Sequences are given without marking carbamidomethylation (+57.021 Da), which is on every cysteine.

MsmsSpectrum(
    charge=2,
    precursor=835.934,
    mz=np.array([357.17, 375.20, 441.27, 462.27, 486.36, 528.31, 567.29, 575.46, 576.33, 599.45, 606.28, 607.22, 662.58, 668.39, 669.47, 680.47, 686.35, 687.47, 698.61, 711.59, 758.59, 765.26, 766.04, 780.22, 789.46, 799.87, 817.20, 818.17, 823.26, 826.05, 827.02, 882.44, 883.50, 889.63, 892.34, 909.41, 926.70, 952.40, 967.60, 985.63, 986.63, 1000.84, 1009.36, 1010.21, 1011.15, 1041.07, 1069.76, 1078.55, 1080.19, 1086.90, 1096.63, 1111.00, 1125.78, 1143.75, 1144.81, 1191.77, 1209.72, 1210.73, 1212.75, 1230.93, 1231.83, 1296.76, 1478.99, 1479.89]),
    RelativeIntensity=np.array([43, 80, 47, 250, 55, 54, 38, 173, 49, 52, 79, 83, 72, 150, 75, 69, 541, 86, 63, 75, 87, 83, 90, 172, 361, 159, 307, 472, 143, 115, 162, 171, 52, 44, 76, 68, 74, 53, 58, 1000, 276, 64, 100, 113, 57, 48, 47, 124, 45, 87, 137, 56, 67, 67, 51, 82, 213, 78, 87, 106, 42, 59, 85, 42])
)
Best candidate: (pyro)-QSIESGTPVDVLSSLR, toss-up, 50%; (pyro)-QSIESGTPVDVISSLR, toss-up, 50%
I/L variants: identical fragment masses.
Neutral mass: 1669.853 Da
Ions assigned, taking the likeliest candidate: 375.20: y3, 462.27: y4, 575.46: y5, 789.46: y7, 985.63: y9, 1143.75: y11, 1230.93: y12, 680.47: y13++, 441.27: b4, 528.31: b5, 686.35: b7, 882.44: b9, 1096.63: b11, 1209.72: b12, 1296.76: b13, 967.60: y9-H2O, 1069.76: y10-NH3, 1125.78: y11-H2O, 1212.75: y12-H2O, 567.29: b6-H2O, 668.39: b7-H2O, 1078.55: b11-H2O, 827.02: precursor-H2O++, 576.33: y5 isotope, 687.47: b7 isotope, 883.50: b9 isotope, 986.63: y9 isotope, 1144.81: y11 isotope, 1210.73: b12 isotope, 1231.83: y12 isotope

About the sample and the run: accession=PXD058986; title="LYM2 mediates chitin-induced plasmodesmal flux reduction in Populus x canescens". Sample origin: Populus tremula x Populus alba. Experimental condition: strain: INRA 717-1B4; material: leaf; extract: chitin bead affinity pull-down, SDS-PAGE gel slice in-gel tryptic digest. The proteins were cleaved with trypsin. Source instrument: LTQ Orbitrap Velos. Expect fragment mass errors of up to 0.5 m/z.